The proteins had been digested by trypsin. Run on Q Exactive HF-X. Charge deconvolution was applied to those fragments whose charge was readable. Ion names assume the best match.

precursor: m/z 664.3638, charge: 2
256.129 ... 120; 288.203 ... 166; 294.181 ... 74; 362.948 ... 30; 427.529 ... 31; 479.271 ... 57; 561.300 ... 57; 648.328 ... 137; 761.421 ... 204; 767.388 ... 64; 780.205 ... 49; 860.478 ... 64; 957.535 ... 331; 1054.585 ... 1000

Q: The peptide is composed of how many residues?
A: Number of residues: 13.

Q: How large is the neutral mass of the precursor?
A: That works out to 1326.713 Da: (m/z − 1.00728) × 2.

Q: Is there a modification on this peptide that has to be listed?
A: No.

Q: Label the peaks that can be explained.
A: y2 (288.203), y5 (561.300), y6 (648.328), y7 (761.421), y8 (860.478), y9 (957.535), y9^2 (479.271), y10 (1054.585), b3-H2O (256.129), internal VPP (294.181)

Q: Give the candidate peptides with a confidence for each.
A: SSVPPVLSGSEIR - near certain, 99%

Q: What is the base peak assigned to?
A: The peak at m/z 1054.585 comes from y10, that is, the last 10 residues (PPVLSGSEIR), charge 1+.